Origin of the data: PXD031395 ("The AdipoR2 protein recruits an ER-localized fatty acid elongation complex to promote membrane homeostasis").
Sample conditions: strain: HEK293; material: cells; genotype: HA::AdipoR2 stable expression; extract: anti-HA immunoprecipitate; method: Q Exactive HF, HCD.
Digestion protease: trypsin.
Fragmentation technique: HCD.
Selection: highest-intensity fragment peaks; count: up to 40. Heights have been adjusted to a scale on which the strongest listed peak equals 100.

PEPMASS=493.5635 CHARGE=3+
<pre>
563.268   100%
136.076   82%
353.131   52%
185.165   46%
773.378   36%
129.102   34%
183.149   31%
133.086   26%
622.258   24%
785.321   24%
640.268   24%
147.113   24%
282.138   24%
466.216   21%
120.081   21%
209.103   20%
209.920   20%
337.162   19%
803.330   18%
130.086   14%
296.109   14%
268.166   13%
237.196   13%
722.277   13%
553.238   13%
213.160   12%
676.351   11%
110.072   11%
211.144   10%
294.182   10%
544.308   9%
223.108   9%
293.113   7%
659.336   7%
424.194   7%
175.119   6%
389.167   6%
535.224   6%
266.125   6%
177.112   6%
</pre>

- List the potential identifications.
  AHQSESYLPIGC[Methylthio]K - 99%

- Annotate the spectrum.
  * 147.11 = y1
* 296.11 = y2
* 353.13 = y3
* 466.22 = y4
* 563.27 = y5
* 282.14 = y5²⁺
* 676.35 = y6
* 209.10 = b2
* 337.16 = b3
* 424.19 = b4
* 553.24 = b5
* 640.27 = b6
* 803.33 = b7
* 129.10 = y1-H2O
* 130.09 = y1-NH3
* 535.22 = b5-H2O
* 622.26 = b6-H2O
* 785.32 = b7-H2O
* 183.15 = internal LP-CO
* 211.14 = internal LP
* 266.13 = internal HQ
* 268.17 = internal PIG
* 110.07 = imm. H
* 136.08 = imm. Y